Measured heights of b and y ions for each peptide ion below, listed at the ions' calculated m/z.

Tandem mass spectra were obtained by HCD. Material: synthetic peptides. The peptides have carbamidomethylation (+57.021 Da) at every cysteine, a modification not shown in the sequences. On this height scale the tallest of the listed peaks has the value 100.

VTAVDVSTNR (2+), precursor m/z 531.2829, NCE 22
> 175.119 2 = y(1)
> 201.123 61 = b(2)
> 272.160 23 = b(3)
> 289.162 3 = y(2)
> 371.229 25 = b(4)
> 390.210 9 = y(3)
> 395.706 3 = y(7)^2
> 431.225 14 = y(8)^2
> 477.242 41 = y(4)
> 481.749 22 = y(9)^2
> 486.256 17 = b(5)
> 576.310 25 = y(5)
> 585.324 9 = b(6)
> 672.356 2 = b(7)
> 691.337 92 = y(6)
> 790.405 42 = y(7)
> 861.442 100 = y(8)
> 962.490 14 = y(9)

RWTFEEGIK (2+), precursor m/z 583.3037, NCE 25
> 147.113 74 = y(1)
> 260.197 11 = y(2)
> 317.218 61 = y(3)
> 425.198 8 = b(6)^2
> 444.235 4 = b(3)
> 446.261 52 = y(4)
> 453.709 17 = b(7)^2
> 510.251 3 = b(8)^2
> 575.304 54 = y(5)
> 591.304 4 = b(4)
> 720.346 53 = b(5)
> 849.389 55 = b(6)
> 906.410 72 = b(7)
> 1009.499 17 = y(8)
> 1019.495 100 = b(8)

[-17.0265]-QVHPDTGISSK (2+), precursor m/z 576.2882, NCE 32
> 147.113 11 = y(1)
> 234.145 14 = y(2)
> 321.177 22 = y(3)
> 348.167 82 = b(3)
> 402.709 7 = y(8)^2
> 434.261 2 = y(4)
> 445.219 2 = b(4)
> 459.719 2 = b(9)^2
> 471.238 20 = y(9)^2
> 491.282 3 = y(5)
> 560.246 8 = b(5)
> 592.330 13 = y(6)
> 661.294 2 = b(6)
> 707.357 5 = y(7)
> 718.315 11 = b(7)
> 804.410 100 = y(8)
> 831.400 15 = b(8)
> 918.432 5 = b(9)
> 1005.464 3 = b(10)

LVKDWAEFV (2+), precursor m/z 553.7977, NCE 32
> 118.086 52 = y(1)
> 213.160 15 = b(2)
> 265.155 100 = y(2)
> 421.724 5 = b(7)^2
> 456.282 17 = b(4)
> 642.361 7 = b(5)
> 713.398 24 = b(6)
> 842.441 65 = b(7)
> 894.436 34 = y(7)
> 989.509 12 = b(8)
> 993.504 6 = y(8)

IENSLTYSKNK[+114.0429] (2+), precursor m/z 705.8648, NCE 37
> 243.134 74 = b(2)
> 261.156 31 = y(1)
> 357.177 22 = b(3)
> 444.209 29 = b(4)
> 503.294 36 = y(3)
> 590.326 60 = y(4)
> 753.389 57 = y(5)
> 854.437 100 = y(6)
> 967.521 28 = y(7)
> 1054.553 21 = y(8)
> 1168.596 22 = y(9)

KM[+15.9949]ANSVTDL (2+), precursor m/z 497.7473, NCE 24
> 132.102 39 = y(1)
> 247.129 100 = y(2)
> 274.628 2 = b(5)^2
> 276.138 3 = b(2)
> 324.163 21 = b(6)^2
> 347.175 3 = b(3)
> 348.177 49 = y(3)
> 374.687 24 = b(7)^2
> 432.200 22 = b(8)^2
> 447.245 2 = y(4)
> 461.218 5 = b(4)
> 534.277 1 = y(5)
> 548.250 30 = b(5)
> 647.318 100 = b(6)
> 648.320 24 = y(6)
> 748.366 85 = b(7)
> 863.393 86 = b(8)

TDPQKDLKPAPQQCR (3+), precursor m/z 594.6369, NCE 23
> 217.082 33 = b(2)
> 344.663 33 = y(5)^2
> 428.708 100 = y(7)^2
> 549.298 100 = y(9)^2
> 606.811 33 = y(10)^2
> 670.859 33 = y(11)^2
> 685.315 50 = b(6)
> 688.320 50 = y(5)
> 783.414 83 = y(13)^2
> 798.399 17 = b(7)
> 856.409 67 = y(7)
> 926.494 33 = b(8)

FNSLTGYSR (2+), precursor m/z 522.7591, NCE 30
> 175.119 12 = y(1)
> 262.119 49 = b(2)
> 262.151 6 = y(2)
> 349.151 20 = b(3)
> 425.214 5 = y(3)
> 482.236 40 = y(4)
> 583.283 100 = y(5)
> 696.367 31 = y(6)
> 783.400 85 = y(7)
> 897.442 19 = y(8)

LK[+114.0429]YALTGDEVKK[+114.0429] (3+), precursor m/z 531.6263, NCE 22
> 261.156 16 = y(1)
> 295.668 3 = b(4)^2
> 309.184 4 = y(4)^2
> 352.211 7 = b(5)^2
> 356.229 19 = b(2)
> 366.698 23 = y(5)^2
> 389.251 24 = y(2)
> 395.209 41 = y(6)^2
> 402.734 33 = b(6)^2
> 431.245 3 = b(7)^2
> 445.733 72 = y(7)^2
> 488.319 37 = y(3)
> 488.759 15 = b(8)^2
> 502.275 6 = y(8)^2
> 519.293 6 = b(3)
> 553.280 17 = b(9)^2
> 590.330 33 = b(4)
> 617.362 38 = y(4)
> 619.325 26 = y(10)^2
> 666.862 3 = b(11)^2
> 703.414 100 = b(5)
> 732.389 51 = y(5)
> 789.410 77 = y(6)
> 804.461 26 = b(6)
> 861.483 9 = b(7)
> 890.458 27 = y(7)
> 976.510 10 = b(8)
> 1105.552 8 = b(9)
> 1204.621 4 = b(10)

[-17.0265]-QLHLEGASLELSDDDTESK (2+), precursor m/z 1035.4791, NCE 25
> 147.113 12 = y(1)
> 234.145 50 = y(2)
> 362.182 78 = b(3)
> 363.187 26 = y(3)
> 464.235 32 = y(4)
> 475.266 73 = b(4)
> 579.262 29 = y(5)
> 604.309 100 = b(5)
> 661.330 39 = b(6)
> 694.289 26 = y(6)
> 732.367 87 = b(7)
> 809.316 24 = y(7)
> 819.400 30 = b(8)
> 896.348 62 = y(8)
> 923.421 61 = y(17)^2
> 932.484 15 = b(9)
> 1009.432 53 = y(9)
> 1061.526 60 = b(10)
> 1138.475 76 = y(10)
> 1174.610 45 = b(11)
> 1251.559 31 = y(11)
> 1338.591 58 = y(12)
> 1409.628 19 = y(13)
> 1466.649 63 = y(14)
> 1595.692 33 = y(15)
> 1708.776 22 = y(16)

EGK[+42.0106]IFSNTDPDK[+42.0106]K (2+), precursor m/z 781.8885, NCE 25
> 147.113 5 = y(1)
> 317.218 15 = y(2)
> 357.177 66 = b(3)
> 432.245 2 = y(3)
> 470.261 18 = b(4)
> 529.298 55 = y(4)
> 547.262 1 = y(9)^2
> 603.804 2 = y(10)^2
> 617.329 9 = b(5)
> 644.325 11 = y(5)
> 688.856 7 = y(11)^2
> 704.361 2 = b(6)
> 717.367 1 = y(12)^2
> 745.373 11 = y(6)
> 818.404 1 = b(7)
> 859.416 17 = y(7)
> 919.452 2 = b(8)
> 946.448 58 = y(8)
> 1034.479 7 = b(9)
> 1093.516 100 = y(9)
> 1206.600 37 = y(10)
> 1246.559 1 = b(11)
> 1416.664 2 = b(12)

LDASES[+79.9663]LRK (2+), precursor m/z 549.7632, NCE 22
> 147.113 6 = y(1)
> 229.118 54 = b(2)
> 300.155 26 = b(3)
> 303.214 7 = y(2)
> 400.189 5 = y(6)^2
> 416.298 11 = y(3)
> 435.708 100 = y(7)^2
> 493.221 32 = y(8)^2
> 516.230 5 = b(5)
> 583.296 12 = y(4)
> 712.339 9 = y(5)
> 799.371 24 = y(6)
> 870.408 30 = y(7)
> 952.414 6 = b(8)
> 985.435 10 = y(8)

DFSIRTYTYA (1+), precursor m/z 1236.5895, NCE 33
> 253.118 5 = y(2)
> 263.103 10 = b(2)
> 350.135 24 = b(3)
> 354.166 2 = y(3)
> 463.219 4 = b(4)
> 619.320 22 = b(5)
> 720.367 5 = b(6)
> 774.378 6 = y(6)
> 883.431 3 = b(7)
> 887.462 5 = y(7)
> 974.494 5 = y(8)
> 984.479 3 = b(8)
> 1121.563 100 = y(9)
> 1147.542 8 = b(9)

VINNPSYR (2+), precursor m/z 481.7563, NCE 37
> 175.119 15 = y(1)
> 213.160 15 = b(2)
> 261.637 5 = y(4)^2
> 327.203 4 = b(3)
> 338.182 5 = y(2)
> 425.214 6 = y(3)
> 522.267 59 = y(4)
> 636.310 22 = y(5)
> 750.353 100 = y(6)
> 863.437 13 = y(7)